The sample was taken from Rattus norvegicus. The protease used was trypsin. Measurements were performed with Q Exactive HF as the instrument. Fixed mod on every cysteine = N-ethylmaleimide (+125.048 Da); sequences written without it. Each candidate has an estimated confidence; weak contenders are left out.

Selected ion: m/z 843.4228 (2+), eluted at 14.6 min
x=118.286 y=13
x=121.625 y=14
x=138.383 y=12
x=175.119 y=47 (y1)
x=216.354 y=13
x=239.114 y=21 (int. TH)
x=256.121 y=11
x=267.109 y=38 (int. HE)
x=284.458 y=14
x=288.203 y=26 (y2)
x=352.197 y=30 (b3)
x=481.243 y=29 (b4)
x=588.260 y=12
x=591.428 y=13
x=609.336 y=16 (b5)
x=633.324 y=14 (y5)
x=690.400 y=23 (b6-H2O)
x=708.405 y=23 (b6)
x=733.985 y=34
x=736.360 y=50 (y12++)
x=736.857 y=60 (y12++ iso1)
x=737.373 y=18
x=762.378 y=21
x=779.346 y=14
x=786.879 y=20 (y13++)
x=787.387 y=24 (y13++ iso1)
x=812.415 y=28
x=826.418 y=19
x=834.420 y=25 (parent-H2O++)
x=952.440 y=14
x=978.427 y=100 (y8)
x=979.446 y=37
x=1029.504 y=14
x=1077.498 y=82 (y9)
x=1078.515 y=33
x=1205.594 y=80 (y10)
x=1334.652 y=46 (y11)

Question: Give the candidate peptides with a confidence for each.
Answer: ITHEKVSEESEELR
ID confidence: 0.99

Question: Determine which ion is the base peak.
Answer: The ion y8 accounts for m/z 978.427: the last 8 residues (SEESEELR), charge 1+.

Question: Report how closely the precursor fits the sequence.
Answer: Against the calculated m/z of 843.4207, the error is +2.5 ppm.